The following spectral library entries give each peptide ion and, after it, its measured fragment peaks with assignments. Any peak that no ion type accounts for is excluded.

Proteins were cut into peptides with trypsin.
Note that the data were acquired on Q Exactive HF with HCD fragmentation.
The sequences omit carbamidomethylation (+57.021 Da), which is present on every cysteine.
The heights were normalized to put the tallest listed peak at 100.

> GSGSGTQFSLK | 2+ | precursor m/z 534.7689
101.072,37.8 Imm-Q | 117.066,72.7 a2 | 120.081,49.5 Imm-F | 127.051,40.3 b2-H2O |
129.102,100.0 y1-H2O | 130.087,60.3 y1-NH3 | 131.082,14.9 GT-CO internal | 141.066,10.3 GT-H2O internal |
145.061,84.8 b2 | 147.113,82.2 y1 | 159.076,13.5 GT internal | 173.129,11.6 SL-CO internal |
184.072,47.3 b3-H2O | 201.124,11.2 SL internal | 202.083,9.2 b3 | 230.113,13.4 TQ internal |
260.197,22.2 y2 | 271.103,9.8 b4-H2O | 347.230,42.1 y3 | 381.712,11.2 y7-H2O²⁺ |
425.227,14.5 y8-H2O²⁺ | 453.738,22.3 y9-H2O²⁺ | 494.298,35.3 y4 | 605.328,18.0 y5-NH3 |
622.363,20.2 y5 | 723.412,19.5 y6 | 762.410,12.8 y7-H2O | 780.429,56.1 y7 |
849.442,11.6 y8-H2O | 867.461,22.8 y8 | 906.474,10.1 y9-H2O | 924.482,35.2 y9
Est. probability: 0.99

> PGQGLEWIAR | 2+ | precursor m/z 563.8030
101.071,49.1 Imm-Q | 102.055,7.9 Imm-E | 127.087,30.9 a2 | 155.081,38.9 b2 |
157.133,29.1 IA-CO internal | 158.092,16.4 y1-NH3 | 159.092,28.7 Imm-W | 175.119,68.6 y1 |
185.128,20.7 IA internal | 186.087,15.3 GQ internal | 229.130,12.2 y2-NH3 | 243.109,5.9 GQG internal |
246.156,24.3 y2 | 255.145,16.4 a3 | 283.140,35.6 b3 | 299.172,9.2 QGL internal |
340.160,9.4 b4 | 359.240,16.8 y3 | 425.253,13.2 a5 | 453.248,5.7 b5 |
477.760,11.1 y8-H2O²⁺ | 478.255,11.1 y8-NH3²⁺ | 545.319,43.7 y4 | 555.288,8.1 precursor-NH3²⁺ |
674.361,43.7 y5 | 787.446,18.9 y6 | 844.468,77.9 y7 | 955.498,17.2 y8-NH3 |
972.524,27.7 y8 | 1012.520,12.3 y9-NH3 | 1029.547,100.0 y9
Est. probability: 0.99